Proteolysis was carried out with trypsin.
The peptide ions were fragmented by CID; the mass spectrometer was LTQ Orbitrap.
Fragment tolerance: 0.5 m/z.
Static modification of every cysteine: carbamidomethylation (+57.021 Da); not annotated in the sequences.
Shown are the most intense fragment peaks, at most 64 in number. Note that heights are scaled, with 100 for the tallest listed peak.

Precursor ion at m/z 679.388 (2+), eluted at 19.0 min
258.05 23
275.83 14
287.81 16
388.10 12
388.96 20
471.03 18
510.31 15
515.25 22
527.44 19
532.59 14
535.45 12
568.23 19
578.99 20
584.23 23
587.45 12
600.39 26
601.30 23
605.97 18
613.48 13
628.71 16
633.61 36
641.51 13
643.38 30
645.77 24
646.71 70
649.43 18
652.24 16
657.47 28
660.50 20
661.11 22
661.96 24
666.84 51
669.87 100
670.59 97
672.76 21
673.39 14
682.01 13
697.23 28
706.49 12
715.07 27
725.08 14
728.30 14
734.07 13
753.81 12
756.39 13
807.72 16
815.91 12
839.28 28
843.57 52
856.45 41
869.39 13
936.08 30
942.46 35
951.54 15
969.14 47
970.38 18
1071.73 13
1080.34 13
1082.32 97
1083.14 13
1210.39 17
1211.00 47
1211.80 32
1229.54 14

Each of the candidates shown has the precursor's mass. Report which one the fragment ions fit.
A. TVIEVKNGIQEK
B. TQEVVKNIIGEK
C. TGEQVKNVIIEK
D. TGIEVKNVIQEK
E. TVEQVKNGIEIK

The answer is C. Series b and y, matched ions: 7 for A, 6 for B, 17 for C, 6 for D and 9 for E.

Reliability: high, 99%
Assignments:
- 388.10: a4
- 388.96: y3
- 515.25: b5
- 584.23: y5-NH3
- 600.39: y10++
- 643.38: b6
- 670.59: precursor-H2O++
- 843.57: y7
- 856.45: b8
- 942.46: y8
- 951.54: b9-H2O